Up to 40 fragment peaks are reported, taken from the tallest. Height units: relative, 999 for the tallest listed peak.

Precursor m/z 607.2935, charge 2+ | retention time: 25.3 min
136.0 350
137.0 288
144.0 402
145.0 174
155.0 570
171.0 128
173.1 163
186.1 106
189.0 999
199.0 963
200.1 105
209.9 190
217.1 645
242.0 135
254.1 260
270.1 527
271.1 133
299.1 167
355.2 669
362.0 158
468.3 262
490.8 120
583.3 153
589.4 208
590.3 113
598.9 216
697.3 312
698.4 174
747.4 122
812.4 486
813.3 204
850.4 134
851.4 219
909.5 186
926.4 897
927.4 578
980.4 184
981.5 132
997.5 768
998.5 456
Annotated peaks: 189.0 (a2) | 199.0 (b2-H2O) | 926.4 (y8) | 997.5 (y9) | 355.2 (y3) | 217.1 (b2) | 927.4 (y8 isotope) | 155.0 (y1) | 270.1 (b3-H2O) | 812.4 (y7) | 998.5 (y9 isotope) | 697.3 (y6) | 468.3 (y4) | 254.1 (y2) | 813.3 (y7 isotope) | 909.5 (y8-NH3) | 980.4 (y9-NH3) | 698.4 (y6 isotope) | 583.3 (y5) | 981.5 (y9-NH3 isotope)
First choice: DTANDNDITVK[Label:13C(6)15N(2)] (99%)
Formula: C42[13C]6H80N12[15N]2O22 | Theoretical neutral mass: 1212.5714 Da | Share of listed intensity explained: 72% | Backbone bonds with an ion: 9 of 10 | Protein match: Ubiquitin carboxyl-terminal hydrolase 6 (UBP6, P43593) | Species: Saccharomyces cerevisiae | Precursor neutral mass: 1212.572 Da | Order not shown by the fragments: D1-T2

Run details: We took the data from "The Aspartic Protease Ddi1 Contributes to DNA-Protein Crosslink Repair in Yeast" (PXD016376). Material from Saccharomyces cerevisiae was analysed. The proteins were cleaved with trypsin. How were the spectra acquired? On Orbitrap Fusion, using HCD. Fragment masses are of low resolution, good to about 0.5 m/z.